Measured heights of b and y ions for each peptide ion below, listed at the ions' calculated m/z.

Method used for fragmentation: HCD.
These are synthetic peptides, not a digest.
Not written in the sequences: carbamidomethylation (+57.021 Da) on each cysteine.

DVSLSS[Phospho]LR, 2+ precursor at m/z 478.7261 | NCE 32
175.12,39 y1
215.10,83 b2
288.20,38 y2
302.13,21 b3
328.16,5 y5++
421.21,10 y7++
455.20,7 y3
542.23,24 y4
655.32,23 y5
742.35,100 y6

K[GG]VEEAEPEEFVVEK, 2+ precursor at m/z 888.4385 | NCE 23
147.11,6 y1
276.16,20 y2
342.21,60 b2
375.22,19 y3
471.26,32 b3
474.29,4 y4
600.30,24 b4
621.36,12 y5
651.80,3 b10++
653.31,6 y11++
671.34,31 b5
701.33,5 b11++
750.40,5 y6
750.86,6 b12++
800.38,70 b6
879.45,50 y7
976.50,100 y8
1026.47,4 b8
1105.54,46 y9
1155.52,6 b9
1176.58,40 y10
1302.58,8 b10
1305.62,39 y11
1401.65,16 b11
1434.66,86 y12
1500.72,9 b12
1533.73,7 y13

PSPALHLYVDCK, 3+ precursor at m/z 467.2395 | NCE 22
185.09,24 b2
302.17,13 b6++
307.14,27 y2
358.71,8 b7++
399.20,1 y6++
422.17,2 y3
440.24,3 b8++
466.27,3 b5
467.73,4 y7++
521.24,4 y4
524.27,2 y8++
547.29,21 b10++
559.79,3 y9++
603.32,4 b6
608.31,100 y10++
651.83,28 y11++
684.30,11 y5
797.39,8 y6
934.45,3 y7

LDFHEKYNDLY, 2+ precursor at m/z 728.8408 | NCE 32
182.08,33 y1
229.12,33 b2
295.17,17 y2
376.19,2 b3
410.19,2 y3
467.23,6 b7++
513.25,25 b4
524.25,33 b8++
541.25,18 y8++
581.76,100 b9++
614.79,12 y9++
638.30,24 b10++
642.29,39 b5
672.30,9 y10++
770.38,16 b6
815.39,7 y6
933.45,15 b7
944.44,14 y7
1047.49,19 b8
1081.49,11 y8
1162.52,26 b9
1228.56,4 y9
1275.60,3 b10